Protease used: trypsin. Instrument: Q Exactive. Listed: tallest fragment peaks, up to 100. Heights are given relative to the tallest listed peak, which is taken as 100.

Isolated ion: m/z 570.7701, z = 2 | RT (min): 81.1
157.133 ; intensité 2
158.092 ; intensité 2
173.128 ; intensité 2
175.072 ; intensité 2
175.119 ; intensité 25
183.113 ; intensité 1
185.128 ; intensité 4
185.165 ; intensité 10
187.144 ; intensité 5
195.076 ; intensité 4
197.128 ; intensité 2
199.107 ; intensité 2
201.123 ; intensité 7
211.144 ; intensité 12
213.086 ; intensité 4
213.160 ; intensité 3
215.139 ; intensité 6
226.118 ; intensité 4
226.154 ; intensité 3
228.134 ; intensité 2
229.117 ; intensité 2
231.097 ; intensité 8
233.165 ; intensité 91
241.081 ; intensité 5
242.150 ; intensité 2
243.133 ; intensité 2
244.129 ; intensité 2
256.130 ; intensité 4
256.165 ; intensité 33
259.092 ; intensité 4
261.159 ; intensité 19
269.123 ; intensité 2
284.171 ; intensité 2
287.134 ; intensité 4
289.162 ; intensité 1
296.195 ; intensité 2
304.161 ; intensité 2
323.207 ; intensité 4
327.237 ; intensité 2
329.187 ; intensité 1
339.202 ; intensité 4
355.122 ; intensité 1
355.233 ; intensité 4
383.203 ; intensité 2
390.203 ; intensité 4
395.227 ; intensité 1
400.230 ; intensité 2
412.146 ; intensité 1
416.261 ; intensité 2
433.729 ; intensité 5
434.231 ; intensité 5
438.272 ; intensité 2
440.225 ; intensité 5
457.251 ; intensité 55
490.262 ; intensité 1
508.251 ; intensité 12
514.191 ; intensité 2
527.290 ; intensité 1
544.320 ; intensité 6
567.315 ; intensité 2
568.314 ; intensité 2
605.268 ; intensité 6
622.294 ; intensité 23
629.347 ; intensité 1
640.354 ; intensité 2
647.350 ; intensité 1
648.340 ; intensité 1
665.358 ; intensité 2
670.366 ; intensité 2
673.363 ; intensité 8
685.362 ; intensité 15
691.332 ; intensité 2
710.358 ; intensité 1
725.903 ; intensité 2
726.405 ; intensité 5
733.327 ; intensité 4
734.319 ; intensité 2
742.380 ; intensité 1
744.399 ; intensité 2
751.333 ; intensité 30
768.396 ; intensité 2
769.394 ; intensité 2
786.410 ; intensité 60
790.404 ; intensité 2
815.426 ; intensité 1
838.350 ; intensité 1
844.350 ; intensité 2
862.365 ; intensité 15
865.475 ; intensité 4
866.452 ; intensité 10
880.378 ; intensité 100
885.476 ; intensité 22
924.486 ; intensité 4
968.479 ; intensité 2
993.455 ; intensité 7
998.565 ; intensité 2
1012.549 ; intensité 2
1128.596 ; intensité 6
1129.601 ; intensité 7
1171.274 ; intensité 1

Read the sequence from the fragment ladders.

For the precursor at m/z 570.7701 in charge state 2+, the neutral mass is 1139.526 Da.

In the y series, reading runs from the C-terminus and begins at water plus a proton (19.018):
y1 175.119: +156.101 = R
y2 304.161: +129.042 = E
y4 508.251: +204.090 = a mass that would fit F + G
y5 622.294: +114.043 = N
y6 751.333: +129.039 = E
y7 880.378: +129.045 = E
y8 993.455: +113.077 = L/I
Between the last y ion and the whole peptide (MH+): 147.08 = F

The b series goes from the N-terminus, and its starting value is a proton (1.007):
b2 261.159: +260.152 = a mass that would fit F + L/I
b3 390.203: +129.044 = E

That gives FLEEN{204.090}ER; these steps do not settle the rest. Each L may be isoleucine.

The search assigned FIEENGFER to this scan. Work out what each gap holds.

GF accounts for the 204.090 gap (calc. 204.090).
Calculated mass 1139.525 Da; observed 1139.526 Da.

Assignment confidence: almost certain
Peak annotations: 880.38 is y7 | 233.17 is a2 | 751.33 is y6 | 175.12 is y1 | 622.29 is y5 | 261.16 is b2 | 862.37 is y7-H2O | 508.25 is y4 | 231.10 is internal-EE-CO | 993.46 is y8 | 215.14 is internal-IE-CO | 605.27 is y5-NH3 | 241.08 is internal-EE-H2O | 390.20 is b3 | 287.13 is y2-NH3 | 733.33 is y6-H2O | 259.09 is internal-EE | 304.16 is y2 | 158.09 is y1-NH3 | 243.13 is internal-IE
Another precursor seems to contribute: AALVTIDGPQR (2+), giving 256.17 is b3 | 355.23 is b4 | 400.23 is y3 | 457.25 is y4 | 685.36 is y6 | 786.41 is y7 | 885.48 is y8 | 998.57 is y9